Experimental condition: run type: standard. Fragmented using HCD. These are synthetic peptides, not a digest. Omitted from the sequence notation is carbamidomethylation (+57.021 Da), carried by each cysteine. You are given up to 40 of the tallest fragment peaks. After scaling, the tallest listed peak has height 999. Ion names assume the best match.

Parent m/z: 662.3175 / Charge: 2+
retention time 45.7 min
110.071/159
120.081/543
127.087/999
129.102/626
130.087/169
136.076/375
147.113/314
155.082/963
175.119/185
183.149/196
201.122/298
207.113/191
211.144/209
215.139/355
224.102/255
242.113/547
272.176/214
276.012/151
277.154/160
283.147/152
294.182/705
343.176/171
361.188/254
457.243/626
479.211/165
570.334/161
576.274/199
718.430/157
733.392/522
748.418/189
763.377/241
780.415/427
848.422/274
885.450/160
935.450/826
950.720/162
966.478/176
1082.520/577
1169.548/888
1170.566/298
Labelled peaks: 120.081 F immonium, 127.087 a2+, 129.102 y1-H2O+, 130.087 y1-NH3+, 136.076 Y immonium, 147.113 y1+, 155.082 b2+, 224.102 b3-H2O+, 242.113 b3+, 277.154 y2-NH3+, 294.182 y2+, 457.243 y3+, 479.211 int SDYL, 570.334 y4+, 576.274 y9-H2O++, 733.392 y5+, 848.422 y6+, 935.450 y7+, 1082.520 y8+, 1169.548 y9+
Best hit: GPSFSDYLYFK
Match confidence: 99%
Mods: none; Chemical formula: C65H86N12O18; Error: +1.6 ppm; Bond coverage: 9 of 10; Order not shown by the fragments: G1-P2